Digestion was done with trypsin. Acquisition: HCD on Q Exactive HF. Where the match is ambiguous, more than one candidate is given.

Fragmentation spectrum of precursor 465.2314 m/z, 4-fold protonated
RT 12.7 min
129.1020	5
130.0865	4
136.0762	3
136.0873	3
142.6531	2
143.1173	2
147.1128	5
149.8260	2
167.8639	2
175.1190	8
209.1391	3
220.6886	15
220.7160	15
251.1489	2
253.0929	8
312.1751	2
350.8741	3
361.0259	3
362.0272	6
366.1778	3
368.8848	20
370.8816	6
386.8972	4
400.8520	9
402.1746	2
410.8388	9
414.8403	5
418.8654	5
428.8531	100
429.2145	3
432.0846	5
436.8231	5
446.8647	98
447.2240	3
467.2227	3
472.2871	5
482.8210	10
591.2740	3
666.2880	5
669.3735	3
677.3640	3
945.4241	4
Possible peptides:
- DHLTPLHVAAHC[Carbamidomethyl]GHHR (prob. 0.90)
Formula: C79H120N30O21S; Calculated mass: 1856.8965 Da; Mass error: -0.0 ppm; Intensity explained: 10%; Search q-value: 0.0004; Stretches of unproven order: D1-H2, P5-L6, H7-V8, C12-H14
Assignments:
175.12 → y1
253.09 → b2
666.29 → y5
945.42 → y8
591.27 → y10 2+
677.36 → b6
467.22 → b4
366.18 → b3
402.17 → y6 2+
312.18 → y2